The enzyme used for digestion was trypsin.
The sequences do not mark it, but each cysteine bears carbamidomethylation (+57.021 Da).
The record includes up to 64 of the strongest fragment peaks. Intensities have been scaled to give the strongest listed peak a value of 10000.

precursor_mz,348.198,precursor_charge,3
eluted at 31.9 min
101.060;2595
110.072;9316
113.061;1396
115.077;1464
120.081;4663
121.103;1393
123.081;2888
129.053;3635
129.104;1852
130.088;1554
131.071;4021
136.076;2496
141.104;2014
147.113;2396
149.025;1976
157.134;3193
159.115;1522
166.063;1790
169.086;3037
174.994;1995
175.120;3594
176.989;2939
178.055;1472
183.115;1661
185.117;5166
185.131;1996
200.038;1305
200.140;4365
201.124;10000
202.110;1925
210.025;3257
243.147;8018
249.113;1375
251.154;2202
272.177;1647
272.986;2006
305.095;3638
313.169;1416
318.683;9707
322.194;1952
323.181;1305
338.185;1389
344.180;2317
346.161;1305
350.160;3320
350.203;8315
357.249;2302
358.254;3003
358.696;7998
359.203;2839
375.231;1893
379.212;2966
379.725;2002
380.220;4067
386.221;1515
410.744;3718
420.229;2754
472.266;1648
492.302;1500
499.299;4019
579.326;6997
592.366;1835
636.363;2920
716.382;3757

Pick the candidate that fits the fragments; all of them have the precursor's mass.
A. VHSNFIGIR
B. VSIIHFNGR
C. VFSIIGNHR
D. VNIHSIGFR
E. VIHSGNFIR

Result: D, VNIHSIGFR.

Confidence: near certain, 99%
Ion assignments: 175.120 is y1, 322.194 is y2, 379.212 is y3, 492.302 is y4, 579.326 is y5, 716.382 is y6, 358.696 is y6^2, 472.266 is y8^2, 338.185 is int IHS, 110.072 is H immonium, 120.081 is F immonium